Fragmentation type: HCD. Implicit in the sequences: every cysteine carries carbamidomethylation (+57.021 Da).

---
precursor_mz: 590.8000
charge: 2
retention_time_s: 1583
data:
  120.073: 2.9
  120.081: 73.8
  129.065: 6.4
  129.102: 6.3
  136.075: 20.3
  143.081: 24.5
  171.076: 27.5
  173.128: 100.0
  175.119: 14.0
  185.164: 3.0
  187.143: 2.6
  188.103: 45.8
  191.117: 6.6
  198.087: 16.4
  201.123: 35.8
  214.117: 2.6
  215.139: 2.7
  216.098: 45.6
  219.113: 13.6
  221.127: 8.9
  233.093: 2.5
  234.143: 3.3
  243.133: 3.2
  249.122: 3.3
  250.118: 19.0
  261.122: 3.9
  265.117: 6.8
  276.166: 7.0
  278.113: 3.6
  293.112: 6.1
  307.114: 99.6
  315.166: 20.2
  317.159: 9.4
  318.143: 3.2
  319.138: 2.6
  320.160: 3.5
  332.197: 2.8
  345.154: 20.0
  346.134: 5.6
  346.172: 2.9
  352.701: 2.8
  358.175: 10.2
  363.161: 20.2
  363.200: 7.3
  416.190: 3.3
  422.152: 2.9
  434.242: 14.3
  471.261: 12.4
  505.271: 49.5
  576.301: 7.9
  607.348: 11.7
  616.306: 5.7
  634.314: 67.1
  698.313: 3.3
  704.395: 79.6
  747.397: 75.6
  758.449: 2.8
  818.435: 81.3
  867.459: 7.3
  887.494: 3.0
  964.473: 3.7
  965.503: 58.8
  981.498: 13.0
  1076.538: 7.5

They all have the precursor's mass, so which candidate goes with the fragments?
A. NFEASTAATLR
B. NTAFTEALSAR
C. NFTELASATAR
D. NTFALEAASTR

D, sequence NTFALEAASTR. Matches among the b and y ions: 1 for A, 4 for B, 5 for C and 10 for D.

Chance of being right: 99%
What each peak is: 120.081 (Imm-F); 143.081 (internal-AA); 175.119 (y1); 188.103 (a2); 191.117 (internal-FA-28); 198.087 (b2-18); 215.139 (internal-LE-28); 216.098 (b2); 219.113 (internal-FA); 221.127 (internal-TF-28); 243.133 (internal-LE); 249.122 (internal-TF); 276.166 (y2); 320.160 (internal-TFA); 332.197 (internal-FAL); 345.154 (b3-18); 346.172 (y3-17); 363.161 (b3); 363.200 (y3); 416.190 (b4-18); 505.271 (y5); 616.306 (y6-18); 634.314 (y6); 747.397 (y7); 818.435 (y8); 965.503 (y9)
Another precursor seems to contribute: TVNYPPYISK/2 at m/z 591.31, with 201.123 (b2); 234.143 (y2); 315.166 (b3); 607.348 (y5); 704.395 (y6); 867.459 (y7); 981.498 (y8)